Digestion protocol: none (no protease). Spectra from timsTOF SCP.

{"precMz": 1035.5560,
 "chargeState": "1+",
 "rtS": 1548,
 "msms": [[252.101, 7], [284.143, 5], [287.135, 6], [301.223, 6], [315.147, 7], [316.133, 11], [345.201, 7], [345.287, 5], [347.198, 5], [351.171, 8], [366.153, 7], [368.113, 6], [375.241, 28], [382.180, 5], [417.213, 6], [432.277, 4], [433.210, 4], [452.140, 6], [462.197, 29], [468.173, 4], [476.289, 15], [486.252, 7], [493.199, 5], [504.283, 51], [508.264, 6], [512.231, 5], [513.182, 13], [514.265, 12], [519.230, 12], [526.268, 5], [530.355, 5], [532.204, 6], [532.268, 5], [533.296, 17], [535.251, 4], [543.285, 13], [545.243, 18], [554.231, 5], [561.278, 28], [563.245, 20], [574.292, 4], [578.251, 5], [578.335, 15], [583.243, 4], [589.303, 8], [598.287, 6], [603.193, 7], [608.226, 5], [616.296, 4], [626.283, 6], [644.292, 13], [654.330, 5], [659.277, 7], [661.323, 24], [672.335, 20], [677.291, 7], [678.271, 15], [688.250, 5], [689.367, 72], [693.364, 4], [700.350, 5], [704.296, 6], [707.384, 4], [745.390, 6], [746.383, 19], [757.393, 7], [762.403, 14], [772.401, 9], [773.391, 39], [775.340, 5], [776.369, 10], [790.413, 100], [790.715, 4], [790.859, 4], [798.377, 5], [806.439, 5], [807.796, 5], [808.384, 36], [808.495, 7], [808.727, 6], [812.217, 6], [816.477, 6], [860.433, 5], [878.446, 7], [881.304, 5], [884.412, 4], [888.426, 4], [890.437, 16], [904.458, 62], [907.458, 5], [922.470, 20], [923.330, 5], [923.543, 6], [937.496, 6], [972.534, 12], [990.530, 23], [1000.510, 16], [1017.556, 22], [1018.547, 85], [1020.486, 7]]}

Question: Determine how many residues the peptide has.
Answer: Its length is 9 residues.

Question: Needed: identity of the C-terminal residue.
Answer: Leucine or isoleucine, written L/I.

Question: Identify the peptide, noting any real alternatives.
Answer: KVFEGQTNI - 0.99

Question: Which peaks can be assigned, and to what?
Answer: 347.198 -> y3, 532.268 -> y5, 661.323 -> y6, 808.384 -> y7, 907.458 -> y8, 375.241 -> b3, 504.283 -> b4, 689.367 -> b6, 790.413 -> b7, 904.458 -> b8, 514.265 -> y5-H2O, 644.292 -> y6-NH3, 890.437 -> y8-NH3, 672.335 -> b6-NH3, 772.401 -> b7-H2O, 773.391 -> b7-NH3, 476.289 -> a4, 1017.556 -> precursor-H2O, 287.135 -> int(GQT), 433.210 -> int(VFEG), 462.197 -> int(FEGQ)